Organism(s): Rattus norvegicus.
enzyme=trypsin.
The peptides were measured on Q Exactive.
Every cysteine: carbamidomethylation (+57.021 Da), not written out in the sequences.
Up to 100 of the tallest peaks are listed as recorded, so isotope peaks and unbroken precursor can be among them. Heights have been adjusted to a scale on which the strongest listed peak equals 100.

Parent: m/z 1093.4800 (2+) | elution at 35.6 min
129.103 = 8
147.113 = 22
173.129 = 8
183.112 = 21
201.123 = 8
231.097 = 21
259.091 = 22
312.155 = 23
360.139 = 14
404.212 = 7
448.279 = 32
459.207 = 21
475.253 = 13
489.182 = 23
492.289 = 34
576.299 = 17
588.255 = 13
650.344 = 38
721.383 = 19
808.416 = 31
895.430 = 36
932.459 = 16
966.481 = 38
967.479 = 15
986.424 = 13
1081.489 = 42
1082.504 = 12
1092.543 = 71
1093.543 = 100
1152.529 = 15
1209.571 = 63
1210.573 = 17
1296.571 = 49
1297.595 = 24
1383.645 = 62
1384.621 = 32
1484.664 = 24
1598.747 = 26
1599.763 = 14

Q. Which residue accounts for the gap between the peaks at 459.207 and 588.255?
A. Difference 129.048, in line with glutamate (E) (residue mass 129.043).

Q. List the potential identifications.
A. VTEEENTSSGADASSASDTTVK - high

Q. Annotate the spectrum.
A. y1-H2O = 129.103, y1 = 147.113, a2 = 173.129, b2-H2O = 183.112, b2 = 201.123, internal TE = 231.097, internal EE = 259.091, b3-H2O = 312.155, y4 = 448.279, b4 = 459.207, internal TEEE = 489.182, b5 = 588.255, y6 = 650.344, y7 = 721.383, y8 = 808.416, y9 = 895.430, y10 = 966.481, y10 M+1 = 967.479, y11 = 1081.489, y12 = 1152.529, y13 = 1209.571, y13 M+1 = 1210.573, y14 = 1296.571, y15 = 1383.645, y16 = 1484.664, y17 = 1598.747, y17 M+1 = 1599.763

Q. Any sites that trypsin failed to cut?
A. Zero.

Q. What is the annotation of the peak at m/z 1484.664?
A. Identity of m/z 1484.664: y16 - the last 16 residues (TSSGADASSASDTTVK), charge 1+.

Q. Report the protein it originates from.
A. E3 SUMO-protein ligase RanBP2 (Ranbp2, A0A8I5YC36), residues 2066 to 2087.